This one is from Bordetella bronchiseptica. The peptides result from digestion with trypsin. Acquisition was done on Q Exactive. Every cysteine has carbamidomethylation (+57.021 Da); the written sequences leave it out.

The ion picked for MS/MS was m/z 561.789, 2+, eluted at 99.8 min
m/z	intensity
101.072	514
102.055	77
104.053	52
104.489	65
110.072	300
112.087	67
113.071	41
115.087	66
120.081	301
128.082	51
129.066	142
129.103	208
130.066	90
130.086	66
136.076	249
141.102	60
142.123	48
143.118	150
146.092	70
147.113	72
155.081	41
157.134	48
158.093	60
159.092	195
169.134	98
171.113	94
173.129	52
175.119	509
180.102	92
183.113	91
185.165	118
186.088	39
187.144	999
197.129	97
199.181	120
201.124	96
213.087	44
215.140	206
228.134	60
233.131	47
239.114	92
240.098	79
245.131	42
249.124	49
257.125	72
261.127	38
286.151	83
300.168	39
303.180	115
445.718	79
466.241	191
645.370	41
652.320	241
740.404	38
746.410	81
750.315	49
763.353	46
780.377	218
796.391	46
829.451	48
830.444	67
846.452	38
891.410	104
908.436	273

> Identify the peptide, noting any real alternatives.
* TLQQWYQR: 99%

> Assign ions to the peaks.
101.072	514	imm. Q
102.055	77	?
104.053	52	?
104.489	65	?
110.072	300	?
112.087	67	imm. R-NH3
113.071	41	?
115.087	66	?
120.081	301	?
128.082	51	?
129.066	142	?
129.103	208	?
130.066	90	?
130.086	66	?
136.076	249	imm. Y
141.102	60	?
142.123	48	?
143.118	150	?
146.092	70	?
147.113	72	?
155.081	41	?
157.134	48	?
158.093	60	y1-NH3
159.092	195	imm. W
169.134	98	?
171.113	94	?
173.129	52	?
175.119	509	y1
180.102	92	?
183.113	91	?
185.165	118	?
186.088	39	?
187.144	999	a2
197.129	97	b2-H2O
199.181	120	?
201.124	96	?
213.087	44	?
215.140	206	b2
228.134	60	?
233.131	47	?
239.114	92	?
240.098	79	?
245.131	42	?
249.124	49	?
257.125	72	internal QQ
261.127	38	?
286.151	83	y2-NH3
300.168	39	?
303.180	115	y2
445.718	79	?
466.241	191	y3
645.370	41	?
652.320	241	y4
740.404	38	?
746.410	81	?
750.315	49	?
763.353	46	y5-NH3
780.377	218	y5
796.391	46	?
829.451	48	?
830.444	67	?
846.452	38	?
891.410	104	y6-NH3
908.436	273	y6

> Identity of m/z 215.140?
The peak at m/z 215.140 is the ion b2, which here means the first 2 residues (TL), charge 1+.

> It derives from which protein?
Hydroxyacylglutathione hydrolase (gloB, A0ABR4RI07), residues 196 to 203.